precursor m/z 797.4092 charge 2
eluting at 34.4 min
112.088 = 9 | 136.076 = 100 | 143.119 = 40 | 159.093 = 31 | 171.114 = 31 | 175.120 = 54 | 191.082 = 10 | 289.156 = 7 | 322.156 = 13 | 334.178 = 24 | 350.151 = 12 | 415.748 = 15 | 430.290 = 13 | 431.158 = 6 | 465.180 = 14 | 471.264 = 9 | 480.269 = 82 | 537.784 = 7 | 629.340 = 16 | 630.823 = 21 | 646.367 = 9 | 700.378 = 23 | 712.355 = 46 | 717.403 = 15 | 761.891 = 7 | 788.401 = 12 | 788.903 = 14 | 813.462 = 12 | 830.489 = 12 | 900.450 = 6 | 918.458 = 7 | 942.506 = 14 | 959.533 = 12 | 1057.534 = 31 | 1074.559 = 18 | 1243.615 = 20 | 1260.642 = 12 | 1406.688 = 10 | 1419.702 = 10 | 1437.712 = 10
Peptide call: AVYWDELASEVRR - 0.99
Mods: none
Theoretical neutral mass: 1592.7947 Da
Mass error: +5.7 ppm
Share of listed intensity explained: 95%
Bond coverage: 10 of 12
Species: Homo sapiens
Specificity: one end was not made by the enzyme
Stretches of unproven order: S9-E10, V11-R12
Ions assigned:
112.088 = 9 "immonium R-17" | 136.076 = 100 "immonium Y" | 143.119 = 40 "a2" | 159.093 = 31 "immonium W" | 171.114 = 31 "b2" | 175.120 = 54 "y1" | 191.082 = 10 "unknown" | 289.156 = 7 "unknown" | 322.156 = 13 "internal YW-28" | 334.178 = 24 "b3" | 350.151 = 12 "internal YW" | 415.748 = 15 "y7^2+" | 430.290 = 13 "y3" | 431.158 = 6 "internal WDE" | 465.180 = 14 "internal YWD" | 471.264 = 9 "y8-18^2+" | 480.269 = 82 "y8^2+" | 537.784 = 7 "y9^2+" | 629.340 = 16 "y5-17" | 630.823 = 21 "y10^2+" | 646.367 = 9 "y5" | 700.378 = 23 "y6-17" | 712.355 = 46 "y11^2+" | 717.403 = 15 "y6" | 761.891 = 7 "y12^2+" | 788.401 = 12 "precursor-18^2+" | 788.903 = 14 "precursor-18^2+ M+1" | 813.462 = 12 "y7-17" | 830.489 = 12 "y7" | 900.450 = 6 "unknown" | 918.458 = 7 "unknown" | 942.506 = 14 "y8-17" | 959.533 = 12 "y8" | 1057.534 = 31 "y9-17" | 1074.559 = 18 "y9" | 1243.615 = 20 "y10-17" | 1260.642 = 12 "y10" | 1406.688 = 10 "y11-17" | 1419.702 = 10 "b12" | 1437.712 = 10 "unknown"

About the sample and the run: Organism(s): Homo sapiens. The sample: strain: 293T; material: cell lysate; genotype: FLAG-DDHD2 overexpression; treatment: oleic acid; extract: anti-FLAG immunoprecipitation. The digesting enzyme was trypsin. The instrument was Orbitrap Fusion Lumos, and the fragmentation method was HCD.